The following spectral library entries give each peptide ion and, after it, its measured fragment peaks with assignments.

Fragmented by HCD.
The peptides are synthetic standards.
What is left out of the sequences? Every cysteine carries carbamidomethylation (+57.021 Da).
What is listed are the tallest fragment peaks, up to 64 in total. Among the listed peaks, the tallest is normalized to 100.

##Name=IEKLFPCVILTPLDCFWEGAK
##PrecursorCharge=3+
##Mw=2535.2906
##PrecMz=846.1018
# mz,norm. int.,assignment
120.0805,10.2,Imm-F
129.1018,11.9,y1-H2O
147.1123,5.2,y1
159.0912,3.5,Imm-W
183.1489,4.2,int PL-CO
211.1435,5.2,int PL
215.1380,5.2,a2
227.1746,4.7,int IL
242.1496,4.8,
243.1338,4.9,b2
275.1703,5.5,y3
357.1571,10.7,int PCV
371.2272,4.1,b3
389.2533,4.6,int KLF
404.2119,3.9,y4
444.7355,3.7,b7++
448.7646,6.1,
470.2416,10.7,int PCVI
480.2736,5.0,
484.3115,5.0,b4
494.2695,15.7,b8++
518.2958,3.6,int EKLF
536.8138,9.0,
550.8100,16.9,b9++
576.2882,5.4,
583.3243,10.6,int PCVIL
584.3404,9.9,
590.2903,4.0,y5
593.3536,3.5,
593.8548,4.0,
607.3530,8.1,b10++
611.7792,74.9,y10++
631.3794,17.2,b5
650.3250,5.2,
657.8758,15.7,b11++
662.3031,22.8,y11++
684.3695,6.5,int PCVILT
706.8647,6.4,
745.4017,5.3,
746.4152,9.3,
750.3619,4.0,
759.3857,4.4,
763.4020,5.2,
790.4182,4.1,
792.4284,6.2,
836.9576,4.5,
840.0981,19.6,precursor-H2O+++
888.4592,4.6,b7
897.3887,6.6,y7
944.4580,4.2,y16-H2O++
944.9561,5.6,y16-NH3++
948.3923,3.6,
987.5308,20.4,b8
1012.4124,12.8,y8
1018.4977,5.7,
1098.0309,4.1,
1100.6141,19.3,b9
1125.4994,6.4,y9
1147.5726,9.0,
1213.6974,6.9,b10
1222.5526,100.0,y10
1314.7412,15.1,b11
1323.5996,32.5,y11
1436.6877,15.7,y12
Est. probability: 0.99